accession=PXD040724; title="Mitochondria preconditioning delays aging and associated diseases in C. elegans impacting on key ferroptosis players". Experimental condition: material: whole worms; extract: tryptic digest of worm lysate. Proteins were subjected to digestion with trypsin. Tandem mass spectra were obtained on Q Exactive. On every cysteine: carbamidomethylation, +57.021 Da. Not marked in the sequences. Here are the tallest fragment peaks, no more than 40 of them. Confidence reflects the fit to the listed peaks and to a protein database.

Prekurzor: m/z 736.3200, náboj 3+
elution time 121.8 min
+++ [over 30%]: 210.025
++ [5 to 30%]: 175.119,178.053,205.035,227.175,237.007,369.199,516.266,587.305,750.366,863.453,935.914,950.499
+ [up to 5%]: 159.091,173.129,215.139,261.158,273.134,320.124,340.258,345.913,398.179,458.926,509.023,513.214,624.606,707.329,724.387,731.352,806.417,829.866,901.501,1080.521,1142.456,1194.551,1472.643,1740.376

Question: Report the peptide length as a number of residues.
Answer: A total of 18 residues.

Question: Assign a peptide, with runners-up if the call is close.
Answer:
- SSYPNWDYDSELYAFGHR [99%]

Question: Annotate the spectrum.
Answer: 587.305 [y(5)]; 750.366 [y(6)]; 516.266 [y(4)]; 369.199 [y(3)]; 863.453 [y(7)]; 175.119 [y(1)]; 829.866 [y(13)^2]; 1472.643 [y(12)]; 159.091 [immonium W]; 320.124 [b(3)-18]; 1194.551 [y(10)]; 398.179 [int. PNW]

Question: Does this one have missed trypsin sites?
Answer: There are none.